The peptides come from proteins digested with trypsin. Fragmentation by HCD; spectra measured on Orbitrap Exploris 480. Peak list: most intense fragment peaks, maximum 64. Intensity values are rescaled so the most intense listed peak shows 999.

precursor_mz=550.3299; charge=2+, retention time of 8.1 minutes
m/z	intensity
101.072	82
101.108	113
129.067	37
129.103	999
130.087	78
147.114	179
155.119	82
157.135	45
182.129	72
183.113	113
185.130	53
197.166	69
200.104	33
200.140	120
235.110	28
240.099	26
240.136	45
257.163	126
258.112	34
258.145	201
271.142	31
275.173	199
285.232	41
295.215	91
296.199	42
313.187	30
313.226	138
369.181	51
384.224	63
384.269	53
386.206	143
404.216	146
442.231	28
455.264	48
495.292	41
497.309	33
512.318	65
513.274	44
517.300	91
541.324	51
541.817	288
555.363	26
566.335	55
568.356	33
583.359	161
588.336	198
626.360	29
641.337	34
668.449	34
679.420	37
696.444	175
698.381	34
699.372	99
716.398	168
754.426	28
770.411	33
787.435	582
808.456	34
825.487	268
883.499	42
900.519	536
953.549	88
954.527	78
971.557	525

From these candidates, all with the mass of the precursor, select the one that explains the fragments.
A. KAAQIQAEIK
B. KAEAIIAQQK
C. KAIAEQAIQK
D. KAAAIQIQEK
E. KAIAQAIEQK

E. b and y ions matched in the spectrum: 7 for A, 7 for B, 10 for C, 9 for D and 16 for E.

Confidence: 99%
Assignments:
y1-H2O	129.103
y7	787.435
y8	900.519
y9	971.557
precursor-NH3^2	541.817
b8	825.487
y2-NH3	258.145
y2	275.173
y5	588.336
y1	147.114
b7	696.444
y6	716.398
b6	583.359
y3	404.216
y3-H2O	386.206
b3	313.226
y2-H2O	257.163
b2	200.140
b2-NH3	183.113
a1	101.108
y6-NH3	699.372
y4	517.300
b3-H2O	295.215
b9	953.549
Imm-Q	101.072
y1-NH3	130.087
y9-NH3	954.527
b2-H2O	182.129
b5	512.318
int(AIAQ)	384.224
b6-NH3	566.335
int(AI)	185.130
precursor-H2O^2	541.324
int(AI-CO)	157.135
b3-NH3	296.199
y8-NH3	883.499
b5-NH3	495.292
a3	285.232
b7-NH3	679.420
y6-H2O	698.381
b8-NH3	808.456
a7	668.449
int(AQ)	200.104
y7-NH3	770.411
int(AQA)	271.142
int(IAQ)	313.187
int(QAIE)	442.231
a6	555.363